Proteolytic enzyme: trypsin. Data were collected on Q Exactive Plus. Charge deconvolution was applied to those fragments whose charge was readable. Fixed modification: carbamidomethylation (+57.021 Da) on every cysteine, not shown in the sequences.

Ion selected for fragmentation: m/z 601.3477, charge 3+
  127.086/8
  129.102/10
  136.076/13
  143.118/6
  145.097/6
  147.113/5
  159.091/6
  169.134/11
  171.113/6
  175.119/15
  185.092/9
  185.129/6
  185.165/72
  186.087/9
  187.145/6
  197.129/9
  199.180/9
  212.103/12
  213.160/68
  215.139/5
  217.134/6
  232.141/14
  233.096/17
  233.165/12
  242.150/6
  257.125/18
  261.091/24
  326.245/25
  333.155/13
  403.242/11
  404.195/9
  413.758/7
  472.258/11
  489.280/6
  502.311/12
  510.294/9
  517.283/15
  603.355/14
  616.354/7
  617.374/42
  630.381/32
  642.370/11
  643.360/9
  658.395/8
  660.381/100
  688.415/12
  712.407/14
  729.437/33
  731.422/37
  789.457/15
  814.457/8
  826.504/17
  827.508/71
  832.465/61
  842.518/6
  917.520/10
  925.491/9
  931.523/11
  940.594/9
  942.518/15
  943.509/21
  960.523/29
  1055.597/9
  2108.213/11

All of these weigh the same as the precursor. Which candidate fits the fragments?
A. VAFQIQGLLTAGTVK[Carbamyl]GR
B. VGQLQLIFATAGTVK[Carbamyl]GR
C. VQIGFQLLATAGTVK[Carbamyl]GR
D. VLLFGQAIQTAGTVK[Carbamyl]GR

Choose D, VLLFGQAIQTAGTVK[Carbamyl]GR. Counting the matched b and y ions gives 10 for A, 9 for B, 9 for C and 15 for D.

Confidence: good
Interpreted peaks:
* 175.119 = y1
* 232.141 = y2
* 403.242 = y3
* 502.311 = y4
* 603.355 = y5
* 660.381 = y6
* 731.422 = y7
* 832.465 = y8
* 960.523 = y9
* 213.160 = b2
* 326.245 = b3
* 658.395 = b6
* 729.437 = b7
* 842.518 = b8
* 814.457 = b16^2+
* 642.370 = y6-18
* 643.360 = y6-17
* 942.518 = y9-18
* 472.258 = y9-17^2+
* 1055.597 = y10-18
* 712.407 = b7-17
* 185.165 = a2
* 185.129 = AI internal
* 186.087 = GQ internal
* 242.150 = IQ internal
* 257.125 = GQA internal
* 333.155 = FGQ internal
* 404.195 = FGQA internal